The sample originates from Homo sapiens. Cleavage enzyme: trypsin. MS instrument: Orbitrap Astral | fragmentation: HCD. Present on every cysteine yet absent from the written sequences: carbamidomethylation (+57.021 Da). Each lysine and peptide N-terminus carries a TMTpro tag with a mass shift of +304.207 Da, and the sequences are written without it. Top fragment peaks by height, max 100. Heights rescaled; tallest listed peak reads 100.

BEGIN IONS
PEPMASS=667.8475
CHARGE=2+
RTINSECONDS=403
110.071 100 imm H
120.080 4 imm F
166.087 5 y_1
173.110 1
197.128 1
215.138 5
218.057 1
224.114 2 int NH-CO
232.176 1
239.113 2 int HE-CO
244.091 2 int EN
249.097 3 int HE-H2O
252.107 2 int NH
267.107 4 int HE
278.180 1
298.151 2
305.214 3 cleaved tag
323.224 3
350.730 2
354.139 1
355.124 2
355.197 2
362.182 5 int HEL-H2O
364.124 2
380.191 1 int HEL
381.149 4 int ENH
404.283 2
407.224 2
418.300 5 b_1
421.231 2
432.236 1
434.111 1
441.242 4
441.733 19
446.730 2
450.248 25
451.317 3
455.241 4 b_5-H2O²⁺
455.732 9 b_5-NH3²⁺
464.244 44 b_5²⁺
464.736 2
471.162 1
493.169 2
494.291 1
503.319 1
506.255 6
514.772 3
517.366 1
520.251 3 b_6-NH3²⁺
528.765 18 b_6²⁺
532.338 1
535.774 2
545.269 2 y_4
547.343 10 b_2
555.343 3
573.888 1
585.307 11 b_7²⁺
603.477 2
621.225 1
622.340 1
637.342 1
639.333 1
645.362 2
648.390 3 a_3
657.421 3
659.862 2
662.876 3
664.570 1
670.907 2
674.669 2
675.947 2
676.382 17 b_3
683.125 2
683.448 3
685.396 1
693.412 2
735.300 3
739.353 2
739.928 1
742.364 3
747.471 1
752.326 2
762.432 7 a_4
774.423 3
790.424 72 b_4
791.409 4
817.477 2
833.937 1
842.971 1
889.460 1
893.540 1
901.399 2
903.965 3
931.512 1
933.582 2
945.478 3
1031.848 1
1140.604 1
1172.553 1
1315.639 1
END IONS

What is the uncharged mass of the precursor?
1333.680 Da; that is (m/z − 1.00728) times 2.

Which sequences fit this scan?
LEENHELF
Confidence in the match: 95%

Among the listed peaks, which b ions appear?
b1, b2, b3, b4, b5, b6 and b7.

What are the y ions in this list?
y1 and y4.

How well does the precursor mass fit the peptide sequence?
A theoretical m/z of 667.8492 puts the error at -2.6 ppm.

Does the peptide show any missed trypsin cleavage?
Missed sites: 0.